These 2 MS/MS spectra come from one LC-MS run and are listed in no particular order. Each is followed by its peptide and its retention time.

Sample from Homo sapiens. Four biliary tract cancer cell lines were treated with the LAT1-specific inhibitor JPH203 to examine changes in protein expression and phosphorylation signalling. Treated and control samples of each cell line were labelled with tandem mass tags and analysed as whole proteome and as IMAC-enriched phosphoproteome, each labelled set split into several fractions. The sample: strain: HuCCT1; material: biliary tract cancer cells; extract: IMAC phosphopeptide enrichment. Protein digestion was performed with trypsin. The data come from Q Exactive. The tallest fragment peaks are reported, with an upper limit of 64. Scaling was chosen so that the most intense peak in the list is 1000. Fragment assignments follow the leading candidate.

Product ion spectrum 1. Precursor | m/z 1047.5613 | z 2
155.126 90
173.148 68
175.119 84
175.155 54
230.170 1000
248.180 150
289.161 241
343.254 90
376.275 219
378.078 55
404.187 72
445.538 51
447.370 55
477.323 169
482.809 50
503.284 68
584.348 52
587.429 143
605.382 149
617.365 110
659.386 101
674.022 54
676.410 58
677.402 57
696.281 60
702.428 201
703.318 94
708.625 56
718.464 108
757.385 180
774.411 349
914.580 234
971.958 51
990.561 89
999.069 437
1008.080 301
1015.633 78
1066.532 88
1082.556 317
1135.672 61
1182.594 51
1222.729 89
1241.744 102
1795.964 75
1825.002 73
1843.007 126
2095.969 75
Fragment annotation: 230.170: cleaved tag, 343.254: b1, 376.275: y1, 477.323: y2, 503.284: b2, 605.382: y3, 659.386: b3, 718.464: y4, 757.385: b4-NH3, 774.411: b4, 914.580: y6, 1082.556: b7-H3PO4, 1222.729: y9-H3PO4
Peptide matches:
#1 (tmt)-IC(cam)RDPQT(ph)PVLQTK(tmt) (very high)
Recorded at 57.8 min

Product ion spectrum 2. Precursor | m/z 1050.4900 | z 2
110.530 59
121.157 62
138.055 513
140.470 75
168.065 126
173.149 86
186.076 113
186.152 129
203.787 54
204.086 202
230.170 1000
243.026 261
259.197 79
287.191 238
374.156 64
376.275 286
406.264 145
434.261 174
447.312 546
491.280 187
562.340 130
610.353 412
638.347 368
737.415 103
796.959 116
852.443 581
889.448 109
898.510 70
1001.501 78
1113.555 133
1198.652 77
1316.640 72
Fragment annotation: 230.170: cleaved tag, 259.197: a1, 287.191: b1, 376.275: y1, 406.264: a2, 434.261: b2, 447.312: y2, 491.280: b3, 562.340: y3, 610.353: a4, 638.347: b4, 737.415: b5, 852.443: b6, 889.448: y6-H3PO4, 1001.501: precursor-H3PO4²⁺, 1113.555: b8
Peptide matches:
#1 (tmt)-GFGFVDFNS(ph)EEDAK(tmt) (very high)
Recorded at 90.2 min